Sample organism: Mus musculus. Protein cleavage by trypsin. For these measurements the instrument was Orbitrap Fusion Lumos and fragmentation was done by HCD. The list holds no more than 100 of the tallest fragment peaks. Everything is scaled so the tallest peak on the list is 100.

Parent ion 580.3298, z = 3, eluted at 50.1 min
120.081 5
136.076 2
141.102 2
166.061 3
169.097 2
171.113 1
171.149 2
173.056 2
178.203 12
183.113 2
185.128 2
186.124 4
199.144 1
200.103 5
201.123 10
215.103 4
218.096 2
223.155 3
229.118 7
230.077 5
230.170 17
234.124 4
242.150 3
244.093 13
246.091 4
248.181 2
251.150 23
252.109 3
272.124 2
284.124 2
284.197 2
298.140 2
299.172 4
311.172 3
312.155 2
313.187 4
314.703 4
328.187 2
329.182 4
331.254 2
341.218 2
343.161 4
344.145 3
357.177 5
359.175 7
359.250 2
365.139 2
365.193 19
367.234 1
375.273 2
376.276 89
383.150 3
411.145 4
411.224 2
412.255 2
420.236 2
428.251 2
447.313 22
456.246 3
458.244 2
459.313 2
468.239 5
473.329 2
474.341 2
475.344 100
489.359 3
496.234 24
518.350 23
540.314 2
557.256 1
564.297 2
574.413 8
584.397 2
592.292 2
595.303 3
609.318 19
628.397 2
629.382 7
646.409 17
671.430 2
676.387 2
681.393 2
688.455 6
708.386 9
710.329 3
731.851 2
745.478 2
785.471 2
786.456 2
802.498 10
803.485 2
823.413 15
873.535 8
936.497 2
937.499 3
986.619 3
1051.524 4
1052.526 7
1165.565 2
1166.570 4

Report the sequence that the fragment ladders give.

The precursor, m/z 580.3298 with charge state 3+, has neutral mass 1737.968 Da.

y series from the C-terminal end, starting value H2O + H+ (19.018):
y1 376.276: +357.258 = K(+229.16)
y2 475.344: +99.068 = V
y3 574.413: +99.069 = V
y4 688.455: +114.042 = N
y5 803.485: +115.030 = D
Mass difference, last y ion to MH+: 935.49 = a gap of unknown composition

b series, read from the N-terminus, beginning at a proton (1.007):
b2 251.150: +250.143 = possibly H + L/I
b3 365.193: +114.043 = N
b4 496.234: +131.041 = M
b5 609.318: +113.084 = L/I
b6 708.386: +99.068 = V
b7 823.413: +115.027 = D
b8 936.497: +113.084 = L/I
b9 1051.524: +115.027 = D
b10 1165.565: +114.041 = N
Remaining mass between the last b ion and MH+ - H2O: 555.40 = a gap of unknown composition

Putting the steps together: (250.143 Da)NMLVDLDNVVK(+229.16). This is not a full sequence. L = Leu or Ile.

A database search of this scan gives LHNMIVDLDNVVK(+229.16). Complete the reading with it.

LH weighs 250.143, for the gap of 250.143.
Peptide mass: 1737.965 Da (calculated).

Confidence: near certain
Fragment annotation: 376.276 y1 | 475.344 y2 | 574.413 y3 | 688.455 y4 | 803.485 y5 | 251.150 b2 | 365.193 b3 | 496.234 b4 | 609.318 b5 | 708.386 b6 | 823.413 b7 | 936.497 b8 | 1051.524 b9 | 1165.565 b10 | 359.250 y1-NH3 | 671.430 y4-NH3 | 785.471 y5-H2O | 786.456 y5-NH3 | 592.292 b5-NH3 | 223.155 a2 | 468.239 a4 | 171.149 int(VV-CO) | 199.144 int(VV) | 201.123 int(DL-CO) | 215.103 int(VD) | 218.096 int(NM-CO) | 229.118 int(DL) | 230.077 int(DN) | 246.091 int(NM) | 252.109 int(HN) | 313.187 int(NVV) | 328.187 int(IVD) | 343.161 int(LDN) | 344.145 int(DLD) | 359.175 int(NMI) | 383.150 int(HNM) | 458.244 int(NMIV) | 230.170 whole tag